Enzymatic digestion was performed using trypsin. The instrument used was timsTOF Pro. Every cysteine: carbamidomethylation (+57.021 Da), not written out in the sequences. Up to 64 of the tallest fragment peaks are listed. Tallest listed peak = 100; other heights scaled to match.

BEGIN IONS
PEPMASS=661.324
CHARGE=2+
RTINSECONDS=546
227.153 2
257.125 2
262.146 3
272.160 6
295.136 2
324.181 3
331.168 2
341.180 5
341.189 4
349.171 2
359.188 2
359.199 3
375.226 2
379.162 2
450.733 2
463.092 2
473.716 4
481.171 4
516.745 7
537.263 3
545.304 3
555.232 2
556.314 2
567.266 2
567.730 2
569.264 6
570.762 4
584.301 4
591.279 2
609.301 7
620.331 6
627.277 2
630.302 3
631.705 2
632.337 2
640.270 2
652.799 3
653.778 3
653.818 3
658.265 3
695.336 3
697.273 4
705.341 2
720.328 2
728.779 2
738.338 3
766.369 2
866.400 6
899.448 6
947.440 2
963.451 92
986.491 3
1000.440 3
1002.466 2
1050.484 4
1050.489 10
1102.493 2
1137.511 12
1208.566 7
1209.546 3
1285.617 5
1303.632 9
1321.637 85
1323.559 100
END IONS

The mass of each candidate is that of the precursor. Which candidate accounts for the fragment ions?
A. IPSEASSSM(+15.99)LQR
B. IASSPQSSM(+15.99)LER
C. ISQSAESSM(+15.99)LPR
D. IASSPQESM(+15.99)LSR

D
The matched b and y ions number 1 for A, 10 for B, 2 for C and 12 for D.

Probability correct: 0.99
Explained peaks: y2+ 262.15 | b3+ 272.16 | b4-H2O+ 341.18 | b4+ 359.19 | y8-NH3++ 473.72 | y9-H2O++ 516.75 | y10-CH4SO++ 537.26 | y5-CH4SO+ 545.30 | b6-NH3+ 567.27 | y10++ 569.26 | b6+ 584.30 | y5+ 609.30 | prec-NH3++ 652.80 | b7-H2O+ 695.34 | y6-H2O+ 720.33 | y6+ 738.34 | y7+ 866.40 | y8-CH4SO+ 899.45 | y8+ 963.45 | y9-CH4SO+ 986.49 | y9+ 1050.49 | y10+ 1137.51 | y11+ 1208.57 | prec+ 1321.64